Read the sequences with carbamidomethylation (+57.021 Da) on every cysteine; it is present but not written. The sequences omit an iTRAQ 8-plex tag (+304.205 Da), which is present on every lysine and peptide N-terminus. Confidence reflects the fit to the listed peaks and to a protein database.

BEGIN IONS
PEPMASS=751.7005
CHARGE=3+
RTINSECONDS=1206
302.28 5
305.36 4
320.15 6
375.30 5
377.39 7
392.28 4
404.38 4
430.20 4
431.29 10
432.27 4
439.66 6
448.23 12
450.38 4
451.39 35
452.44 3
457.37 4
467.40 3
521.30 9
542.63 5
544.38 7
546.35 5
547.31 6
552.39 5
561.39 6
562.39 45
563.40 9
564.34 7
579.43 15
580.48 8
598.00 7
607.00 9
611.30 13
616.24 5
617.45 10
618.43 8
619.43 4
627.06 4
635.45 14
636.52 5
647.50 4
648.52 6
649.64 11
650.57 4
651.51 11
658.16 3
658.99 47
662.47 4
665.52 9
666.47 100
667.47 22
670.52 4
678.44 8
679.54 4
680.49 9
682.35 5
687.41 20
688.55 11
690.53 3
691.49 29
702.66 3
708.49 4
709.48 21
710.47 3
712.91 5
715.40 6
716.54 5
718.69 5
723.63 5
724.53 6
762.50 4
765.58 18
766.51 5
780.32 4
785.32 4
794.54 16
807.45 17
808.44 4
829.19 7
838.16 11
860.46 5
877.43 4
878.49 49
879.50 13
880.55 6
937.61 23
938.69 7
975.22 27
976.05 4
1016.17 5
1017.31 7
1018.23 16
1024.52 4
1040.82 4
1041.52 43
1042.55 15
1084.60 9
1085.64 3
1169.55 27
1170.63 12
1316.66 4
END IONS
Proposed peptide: SGDNEAYQM[Oxidation]GDVSQK [near certain, 99%]
Mods: oxidation on M9
Formula: C79[13C]14H149N25[15N]2O35S
Error: -1.9 ppm
Bonds covered: 12 of 14
Observed mass: 2252.080 Da
Order taken from the database: G2-N4
Explained peaks:
b1 392.28
b2-H2O 431.29
b2-H2O M+1 432.27
y1 451.39
y1 M+1 452.44
b7++ 521.30
b3-H2O 546.35
y2-H2O 561.39
y2-NH3 562.39
y2-NH3 M+1 563.40
y2 579.43
y8++ 607.00
b9++ 658.99
y3 666.47
y3 M+1 667.47
b4 678.44
b4 M+1 679.54
b10++ 687.41
y4 765.58
y4 M+1 766.51
b12++ 794.54
b5 807.45
b5 M+1 808.44
b13++ 838.16
b6-H2O 860.46
b6 878.49
b6 M+1 879.50
y6 937.61
y6 M+1 938.69
b7 1041.52
b7 M+1 1042.55
y7 1084.60
y7 M+1 1085.64
b8 1169.55
b8 M+1 1170.63
b9 1316.66

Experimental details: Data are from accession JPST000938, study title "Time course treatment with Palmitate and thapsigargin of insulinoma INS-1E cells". The biological material was derived from Rattus rattus. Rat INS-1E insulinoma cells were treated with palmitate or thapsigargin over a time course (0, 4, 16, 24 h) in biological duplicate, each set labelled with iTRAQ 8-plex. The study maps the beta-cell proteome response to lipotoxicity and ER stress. Cleavage enzyme: trypsin. Fragmentation: CID; instrument: LTQ Orbitrap Velos. Fragment masses are of low resolution, good to about 0.5 m/z.